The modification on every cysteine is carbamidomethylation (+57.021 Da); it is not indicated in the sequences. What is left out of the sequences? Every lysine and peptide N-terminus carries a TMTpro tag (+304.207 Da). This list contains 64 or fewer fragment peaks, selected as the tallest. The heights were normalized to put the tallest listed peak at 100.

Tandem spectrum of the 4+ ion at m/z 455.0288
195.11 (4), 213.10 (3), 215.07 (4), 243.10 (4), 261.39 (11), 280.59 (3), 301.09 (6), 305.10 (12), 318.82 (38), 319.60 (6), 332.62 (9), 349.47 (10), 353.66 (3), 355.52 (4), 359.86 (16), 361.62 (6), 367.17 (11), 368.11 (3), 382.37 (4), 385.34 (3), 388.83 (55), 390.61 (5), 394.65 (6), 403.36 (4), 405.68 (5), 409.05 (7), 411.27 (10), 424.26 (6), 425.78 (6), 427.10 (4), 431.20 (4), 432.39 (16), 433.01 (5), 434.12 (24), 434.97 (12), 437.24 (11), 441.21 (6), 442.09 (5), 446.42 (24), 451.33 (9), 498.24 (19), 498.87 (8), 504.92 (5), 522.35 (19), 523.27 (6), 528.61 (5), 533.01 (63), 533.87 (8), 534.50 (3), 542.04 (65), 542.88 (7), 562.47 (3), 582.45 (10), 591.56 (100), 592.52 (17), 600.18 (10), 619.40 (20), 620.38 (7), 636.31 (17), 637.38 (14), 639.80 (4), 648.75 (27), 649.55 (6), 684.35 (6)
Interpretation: EKESVNAK 0.95
Calculated mass: 1816.0876 Da; Precursor mass error: -0.8 ppm; Explained intensity: 51%; Cleavages seen: 6 of 7; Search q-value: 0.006; Order taken from the database: K2-E3
Labelled peaks:
mz,ion
591.56,b5^2
542.04,b4^2
533.01,b4-H2O^2
318.82,y3^2
648.75,b6^2
434.12,b1
619.40,y3-NH3
522.35,y2
498.24,b3^2
636.31,y3
582.45,b5-H2O^2
451.33,y1
620.38,y3-NH3 13C
523.27,y2 13C

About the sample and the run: Sample from Homo sapiens. Proteome integral solubility alteration (PISA) thermal stability assays were used to find proteins whose thermostability changes with calcium, across human cell lysate, yeast lysate and mouse mitochondria. In these runs, HEK293T lysates treated with EGTA, calcium, magnesium or calcium plus magnesium were heated over a 42-62 °C gradient, and the soluble fractions were TMTpro-multiplexed and fractionated. The sample: strain: HEK293T; material: cell lysate, soluble fraction after heating; treatment: thermal gradient 42-62 °C (PISA); fraction: 3. The proteins had been digested by trypsin. Setup: Orbitrap Eclipse, CID. Fragment masses are of low resolution, good to about 0.5 m/z.